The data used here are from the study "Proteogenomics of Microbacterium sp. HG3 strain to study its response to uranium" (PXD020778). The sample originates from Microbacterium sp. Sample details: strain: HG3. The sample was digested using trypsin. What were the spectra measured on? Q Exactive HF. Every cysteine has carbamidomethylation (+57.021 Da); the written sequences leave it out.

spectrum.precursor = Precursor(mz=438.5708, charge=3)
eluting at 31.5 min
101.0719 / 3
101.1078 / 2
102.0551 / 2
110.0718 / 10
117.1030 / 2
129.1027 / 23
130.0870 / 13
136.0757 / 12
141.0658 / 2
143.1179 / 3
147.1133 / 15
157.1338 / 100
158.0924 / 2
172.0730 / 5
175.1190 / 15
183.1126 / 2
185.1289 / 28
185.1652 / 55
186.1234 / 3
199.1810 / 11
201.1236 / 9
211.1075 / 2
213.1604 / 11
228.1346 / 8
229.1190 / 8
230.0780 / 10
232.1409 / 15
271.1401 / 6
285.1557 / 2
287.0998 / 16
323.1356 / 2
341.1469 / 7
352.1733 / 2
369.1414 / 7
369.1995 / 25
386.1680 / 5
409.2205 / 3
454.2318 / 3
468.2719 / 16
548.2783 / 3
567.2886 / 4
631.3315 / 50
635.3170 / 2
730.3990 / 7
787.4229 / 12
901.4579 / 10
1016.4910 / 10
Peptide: ALIDNGVYVHGR - firm
Calculated monoisotopic mass: 1312.6888 Da; Error: +1.4 ppm; Intensity explained: 66%; Bonds covered: 10 of 11; Neutral mass: 1312.691 Da
Matched peaks: immonium H at 110.0718, immonium Y at 136.0757, a2 at 157.1338, y1-NH3 at 158.0924, internal NG at 172.0730, y1 at 175.1190, b2 at 185.1289, internal ID-CO at 201.1236, internal ID at 229.1190, internal DN at 230.0780, y2 at 232.1409, internal NGV at 271.1401, internal DNG at 287.0998, y3-NH3 at 352.1733, y3 at 369.1995, internal DNGV at 386.1680, y4 at 468.2719, y5 at 631.3315, y6 at 730.3990, y7 at 787.4229, y8 at 901.4579, y9 at 1016.4910